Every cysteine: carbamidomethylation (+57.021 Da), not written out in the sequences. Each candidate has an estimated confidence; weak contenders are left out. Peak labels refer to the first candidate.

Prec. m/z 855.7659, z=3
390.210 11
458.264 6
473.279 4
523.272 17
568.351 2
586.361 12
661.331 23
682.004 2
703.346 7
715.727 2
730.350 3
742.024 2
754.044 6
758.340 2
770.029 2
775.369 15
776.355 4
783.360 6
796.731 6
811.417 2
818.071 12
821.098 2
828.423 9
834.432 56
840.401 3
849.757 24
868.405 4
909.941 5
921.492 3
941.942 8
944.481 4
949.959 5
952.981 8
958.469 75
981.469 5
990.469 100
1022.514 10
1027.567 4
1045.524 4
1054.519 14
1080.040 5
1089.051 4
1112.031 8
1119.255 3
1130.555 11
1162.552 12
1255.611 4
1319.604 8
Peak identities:
m/z 990.469: y19++
m/z 958.469: y19-CH4SO++
m/z 834.432: precursor-CH4SO+++
m/z 849.757: precursor-H2O+++
m/z 661.331: y7
m/z 523.272: y10++
m/z 775.369: y22+++
m/z 1054.519: y20++
m/z 818.071: y23+++
m/z 1162.552: y22++
m/z 586.361: b5
m/z 390.210: y4
m/z 1130.555: y22-CH4SO++
m/z 1022.514: b19-NH3++
m/z 952.981: b17++
m/z 1112.031: y21++
m/z 941.942: y18++
m/z 458.264: b4
m/z 783.360: y15++
m/z 981.469: y19-H2O++
m/z 1080.040: b20-NH3++
m/z 909.941: y18-CH4SO++
m/z 944.481: b17-NH3++
m/z 868.405: y17++
m/z 776.355: y8
m/z 568.351: b5-H2O
m/z 758.340: y8-H2O
Peptide: IKTDKPFGINGSM(ox)DLRDGVDASGR, 90%
Chemical formula: C107H177N33O38S
Monoisotopic mass: 2564.2653 Da
Precursor mass error: +4.1 ppm
Cleavages seen: 12 of 23
Neutral mass: 2564.276 Da

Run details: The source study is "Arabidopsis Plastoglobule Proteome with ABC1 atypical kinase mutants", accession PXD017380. Taxon: Arabidopsis thaliana. Conditions of this sample: strain: Col-0; time: 2.5 weeks growth; medium: soil, 16 hour photoperiod. Proteins were digested with trypsin. Instrument = Q Exactive.